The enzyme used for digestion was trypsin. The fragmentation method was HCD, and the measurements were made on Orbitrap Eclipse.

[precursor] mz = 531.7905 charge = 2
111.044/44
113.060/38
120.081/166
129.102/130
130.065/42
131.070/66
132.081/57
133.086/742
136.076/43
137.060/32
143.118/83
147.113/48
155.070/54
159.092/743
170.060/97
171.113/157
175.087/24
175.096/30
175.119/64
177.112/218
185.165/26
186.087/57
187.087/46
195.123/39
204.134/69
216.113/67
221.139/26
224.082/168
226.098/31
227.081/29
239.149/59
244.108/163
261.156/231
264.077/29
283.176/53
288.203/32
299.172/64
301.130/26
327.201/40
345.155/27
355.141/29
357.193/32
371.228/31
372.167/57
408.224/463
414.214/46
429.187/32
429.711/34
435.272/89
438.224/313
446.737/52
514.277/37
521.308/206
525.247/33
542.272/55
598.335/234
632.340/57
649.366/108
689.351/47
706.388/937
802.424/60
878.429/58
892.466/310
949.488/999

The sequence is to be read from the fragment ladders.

Since the precursor at m/z 531.7905 has charge 2+, its neutral mass is 1061.566 Da.

y series | from C-terminus | start H2O + H+ (19.018):
y1 147.113: +128.095 = K
y2 204.134: +57.021 = G
y3 261.156: +57.022 = G
y4 408.224: +147.068 = F
y5 521.308: +113.084 = L/I
y6 649.366: +128.058 = Q
y7 706.388: +57.022 = G
y8 892.466: +186.078 = W
y9 949.488: +57.022 = G
Mass difference, last y ion to MH+: 113.09 = L/I

b ladder, read from the N-terminal end, beginning with a proton (1.007):
b2 171.113: +170.106 = possibly A + V, or G + L/I
b3 357.193: +186.080 = W
b4 414.214: +57.021 = G
b5 542.272: +128.058 = Q
b7 802.424: +260.152 = possibly F + L/I
From the last b ion up to MH+ less water: 242.14 = possibly E + L/I, or K + N

Answer: the peptide is IGWGQIFGGK, with calculated mass 1061.566 Da. The ladders do not distinguish L from I.

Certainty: 99%
Assigned peaks: 120.081: Imm-F | 129.102: y_1-H2O | 143.118: a_2 | 147.113: y_1 | 159.092: Imm-W | 171.113: b_2 | 186.087: internal-GQ | 204.134: y_2 | 216.113: internal-GW-CO | 244.108: internal-GW | 261.156: y_3 | 299.172: internal-GQI | 301.130: internal-GWG | 357.193: b_3 | 372.167: internal-WGQ | 408.224: y_4 | 414.214: b_4 | 429.187: internal-GWGQ | 438.224: y_8-NH3++ | 446.737: y_8++ | 514.277: a_5 | 521.308: y_5 | 525.247: b_5-NH3 | 542.272: b_5 | 632.340: y_6-NH3 | 649.366: y_6 | 706.388: y_7 | 802.424: b_7 | 892.466: y_8 | 949.488: y_9